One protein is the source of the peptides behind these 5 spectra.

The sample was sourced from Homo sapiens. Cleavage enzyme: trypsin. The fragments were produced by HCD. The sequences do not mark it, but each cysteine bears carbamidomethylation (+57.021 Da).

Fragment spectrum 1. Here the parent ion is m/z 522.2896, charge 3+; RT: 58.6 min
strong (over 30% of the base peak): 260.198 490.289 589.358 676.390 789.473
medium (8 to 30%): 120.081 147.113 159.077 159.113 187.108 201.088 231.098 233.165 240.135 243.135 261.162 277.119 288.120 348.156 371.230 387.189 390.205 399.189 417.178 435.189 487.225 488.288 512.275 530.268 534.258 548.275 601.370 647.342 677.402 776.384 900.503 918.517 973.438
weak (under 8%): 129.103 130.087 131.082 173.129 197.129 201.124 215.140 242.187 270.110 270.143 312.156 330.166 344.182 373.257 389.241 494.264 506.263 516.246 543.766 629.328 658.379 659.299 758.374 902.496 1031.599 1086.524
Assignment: VSAEFLELSVTELK
Probability: 99%
Runners-up: none
Ion assignments: 120.081: F immonium | 129.103: y1-H2O | 130.087: y1-NH3 | 131.082: int. SA-CO | 147.113: y1 | 159.077: int. SA | 159.113: a2 | 173.129: int. LS-CO | 187.108: b2 | 201.088: int. AE | 201.124: int. LS | 215.140: int. LE-CO | 231.098: int. TE | 233.165: int. FL-CO | 240.135: b3-H2O | 242.187: y2-H2O | 243.135: int. LE | 260.198: y2 | 261.162: int. FL | 270.110: int. SAE-H2O | 277.119: int. EF | 288.120: int. SAE | 312.156: int. ELS-H2O | 330.166: int. ELS | 344.182: int. TEL | 348.156: int. AEF | 371.230: y3-H2O | 387.189: b4 | 389.241: y3 | 390.205: int. EFL | 435.189: int. SAEF | 490.289: y4 | 506.263: a5 | 516.246: b5-H2O | 534.258: b5 | 589.358: y5 | 629.328: b6-H2O | 647.342: b6 | 658.379: y6-H2O | 676.390: y6 | 758.374: b7-H2O | 776.384: b7 | 789.473: y7 | 900.503: y8-H2O | 918.517: y8 | 1031.599: y9

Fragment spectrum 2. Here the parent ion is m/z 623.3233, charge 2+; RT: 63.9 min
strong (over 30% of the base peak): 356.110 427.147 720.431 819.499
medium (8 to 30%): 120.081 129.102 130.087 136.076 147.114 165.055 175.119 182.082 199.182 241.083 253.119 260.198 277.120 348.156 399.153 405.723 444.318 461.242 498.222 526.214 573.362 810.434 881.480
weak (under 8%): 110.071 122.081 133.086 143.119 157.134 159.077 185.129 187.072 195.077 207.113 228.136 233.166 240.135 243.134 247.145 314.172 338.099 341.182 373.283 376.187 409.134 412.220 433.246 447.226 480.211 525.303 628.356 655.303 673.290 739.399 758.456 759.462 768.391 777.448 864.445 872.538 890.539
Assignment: [Gln->pyro-Glu]-QEDAVFEAILK
Probability: 99%
Runners-up: none
Ion assignments: 120.081: F immonium | 129.102: y1-H2O | 130.087: y1-NH3 | 147.114: y1 | 157.134: int. AI-CO | 159.077: int. DA-CO | 185.129: int. AI | 187.072: int. DA | 241.083: b2 | 247.145: int. VF | 260.198: y2 | 277.120: int. FE | 314.172: int. EAI | 338.099: b3-H2O | 348.156: int. FEA | 356.110: b3 | 373.283: y3 | 376.187: int. VFE | 399.153: a4 | 409.134: b4-H2O | 427.147: b4 | 444.318: y4 | 447.226: int. AVFE | 461.242: int. FEAI | 498.222: a5 | 526.214: b5 | 573.362: y5 | 673.290: b6 | 720.431: y6 | 819.499: y7 | 890.539: y8

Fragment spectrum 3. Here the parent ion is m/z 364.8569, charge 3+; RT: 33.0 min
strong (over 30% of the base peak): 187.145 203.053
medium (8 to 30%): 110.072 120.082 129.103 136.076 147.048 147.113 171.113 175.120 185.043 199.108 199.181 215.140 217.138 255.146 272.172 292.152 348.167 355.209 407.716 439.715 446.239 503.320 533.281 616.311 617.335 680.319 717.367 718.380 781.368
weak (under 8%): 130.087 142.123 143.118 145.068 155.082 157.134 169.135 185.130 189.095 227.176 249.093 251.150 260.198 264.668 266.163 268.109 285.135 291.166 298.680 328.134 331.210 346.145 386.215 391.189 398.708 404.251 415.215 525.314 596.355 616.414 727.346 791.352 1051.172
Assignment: TIPTM[Oxidation]FNPR
Probability: 99%
Runners-up: none
Ion assignments: 120.082: F immonium | 175.120: y1 | 187.145: a2 | 215.140: b2 | 255.146: y2-NH3 | 272.172: y2 | 328.134: int. PTM[Oxidation]-H2O | 346.145: int. PTM[Oxidation] | 386.215: y3 | 391.189: y6++ | 407.716: y7-CH4SO++ | 439.715: y7++ | 533.281: y4 | 680.319: y5 | 717.367: y6-CH4SO | 781.368: y6

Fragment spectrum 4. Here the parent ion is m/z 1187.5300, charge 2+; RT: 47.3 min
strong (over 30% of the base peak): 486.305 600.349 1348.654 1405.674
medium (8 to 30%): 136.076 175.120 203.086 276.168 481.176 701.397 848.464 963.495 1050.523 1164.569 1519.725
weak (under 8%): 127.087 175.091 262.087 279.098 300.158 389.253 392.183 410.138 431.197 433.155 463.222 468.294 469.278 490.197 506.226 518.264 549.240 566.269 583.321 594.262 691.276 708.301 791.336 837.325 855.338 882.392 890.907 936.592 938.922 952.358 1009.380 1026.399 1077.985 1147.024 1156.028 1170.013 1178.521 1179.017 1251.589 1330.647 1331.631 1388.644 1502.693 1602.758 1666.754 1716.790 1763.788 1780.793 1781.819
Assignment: AMYDLNM[Oxidation]NGPSNSDFTNPLTR
Probability: 99%
Runners-up: none
Ion assignments: 136.076: Y immonium | 175.091: a2 | 175.120: y1 | 203.086: b2 | 262.087: int. NM[Oxidation] | 276.168: y2 | 279.098: int. YD | 389.253: y3 | 392.183: int. YDL | 410.138: int. MYD | 468.294: y4-H2O | 469.278: y4-NH3 | 481.176: b4 | 486.305: y4 | 490.197: int. DLNM[Oxidation] | 506.226: int. YDLN | 566.269: a5 | 583.321: y5-NH3 | 594.262: b5 | 600.349: y5 | 691.276: b6-NH3 | 701.397: y6 | 708.301: b6 | 837.325: b7-H2O | 848.464: y7 | 855.338: b7 | 882.392: y16-NH3++ | 890.907: y16++ | 938.922: y17-NH3++ | 952.358: b8-NH3 | 963.495: y8 | 1009.380: b9-NH3 | 1026.399: b9 | 1050.523: y9 | 1077.985: y19-NH3++ | 1164.569: y10 | 1178.521: precursor-H2O++ | 1179.017: precursor-NH3++ | 1251.589: y11 | 1330.647: y12-H2O | 1331.631: y12-NH3 | 1348.654: y12 | 1388.644: y13-NH3 | 1405.674: y13 | 1502.693: y14-NH3 | 1519.725: y14 | 1602.758: y15-CH4SO | 1666.754: y15 | 1716.790: y16-CH4SO | 1763.788: y16-NH3 | 1780.793: y16

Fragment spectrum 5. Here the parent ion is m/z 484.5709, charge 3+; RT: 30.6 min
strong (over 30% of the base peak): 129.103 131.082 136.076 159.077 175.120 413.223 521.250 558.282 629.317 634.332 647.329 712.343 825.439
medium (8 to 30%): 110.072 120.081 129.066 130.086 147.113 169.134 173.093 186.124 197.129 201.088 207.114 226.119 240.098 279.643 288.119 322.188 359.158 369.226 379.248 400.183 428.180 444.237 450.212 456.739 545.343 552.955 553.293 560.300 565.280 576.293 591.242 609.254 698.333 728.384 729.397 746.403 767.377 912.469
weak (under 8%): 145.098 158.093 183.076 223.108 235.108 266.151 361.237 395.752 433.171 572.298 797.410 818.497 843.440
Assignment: SAEAYSPVANTWR
Probability: 99%
Runners-up: none
Ion assignments: 131.082: a2 | 136.076: Y immonium | 158.093: y1-NH3 | 159.077: b2 | 169.134: int. PV-CO | 173.093: int. AE-CO | 175.120: y1 | 183.076: int. AE-H2O | 197.129: int. PV | 201.088: int. AE | 207.114: int. AY-CO | 235.108: int. AY | 279.643: y4-H2O++ | 288.119: b3 | 359.158: b4 | 413.223: y7-H2O++ | 444.237: y3-H2O | 456.739: y8-H2O++ | 558.282: y4-H2O | 576.293: y4 | 591.242: b6-H2O | 609.254: b6 | 629.317: y5-H2O | 647.329: y5 | 728.384: y6-H2O | 746.403: y6 | 825.439: y7-H2O | 912.469: y8-H2O

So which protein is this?
Kelch-like protein 10 (KLHL10, Q6JEL2).

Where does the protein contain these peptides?
VSAEFLELSVTELK (174-187), QEDAVFEAILK (199-209), AMYDLNMNGPSNSDFTNPLTR (265-285), SAEAYSPVANTWR (496-508), TIPTMFNPR (509-517).

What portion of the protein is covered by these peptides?
Coverage by residue: 68 of 608 (11%).